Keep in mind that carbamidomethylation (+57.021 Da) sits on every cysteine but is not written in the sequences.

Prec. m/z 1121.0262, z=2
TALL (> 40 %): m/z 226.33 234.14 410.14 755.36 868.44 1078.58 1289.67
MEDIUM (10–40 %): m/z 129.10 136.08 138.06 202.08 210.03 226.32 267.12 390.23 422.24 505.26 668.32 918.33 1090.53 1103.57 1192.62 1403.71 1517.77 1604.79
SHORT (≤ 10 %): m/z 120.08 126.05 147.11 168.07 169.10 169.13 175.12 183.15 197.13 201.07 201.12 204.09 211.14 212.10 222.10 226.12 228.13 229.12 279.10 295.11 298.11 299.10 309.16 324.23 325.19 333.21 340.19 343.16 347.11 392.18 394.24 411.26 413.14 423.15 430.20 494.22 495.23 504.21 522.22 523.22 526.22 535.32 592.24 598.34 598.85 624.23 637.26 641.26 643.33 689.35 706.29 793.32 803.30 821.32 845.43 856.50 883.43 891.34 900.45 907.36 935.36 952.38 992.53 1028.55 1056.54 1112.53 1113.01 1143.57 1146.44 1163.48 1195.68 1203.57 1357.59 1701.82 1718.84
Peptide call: MYDLNSNNPNPIISYDGVSK
Assignment confidence: firm, 99%
Alternatives: none in contention
Modifications: none; Chemical formula: C97H149N25O34S; Error: -1.8 ppm; Share of listed intensity explained: 69%; Backbone bonds with an ion: 17 of 19; Residues whose order the peaks leave open: M1-Y2, P11-I12
Ions assigned: 755.36 is y7, 1289.67 is y12, 1078.58 is y10, 410.14 is b3, 868.44 is y8, 234.14 is y2, 390.23 is y4, 267.12 is a2, 505.26 is y5, 668.32 is y6, 129.10 is y1-H2O, 1403.71 is y13, 422.24 is internal-PNPI, 202.08 is internal-NS, 1517.77 is y14, 1192.62 is y11, 1604.79 is y15, 136.08 is immonium Y, 212.10 is internal-NP, 1718.84 is y16, 295.11 is b2, 935.36 is b8-NH3, 201.12 is internal-IS, 535.32 is internal-PNPII, 495.23 is a4, 147.11 is y1, 523.22 is b4, 183.15 is internal-PI-CO, 343.16 is internal-DLN, 211.14 is internal-PI, 689.35 is internal-PIISYD, 279.10 is internal-YD, 423.15 is internal-SYDG, 952.38 is b8, 324.23 is internal-PII, 229.12 is internal-DL, 637.26 is b5, 228.13 is internal-LN, 411.26 is internal-PIIS, 706.29 is b6-H2O, 309.16 is internal-PNP, 392.18 is internal-YDL, 333.21 is y3, 1146.44 is b10-NH3, 1163.48 is b10, 430.20 is internal-DLNS, 325.19 is internal-NPI

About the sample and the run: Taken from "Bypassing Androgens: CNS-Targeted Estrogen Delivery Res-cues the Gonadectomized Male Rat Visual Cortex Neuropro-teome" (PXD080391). Biological source: Rattus norvegicus. Proteins were proteolysed with trypsin. Spectra from Orbitrap Exploris 480.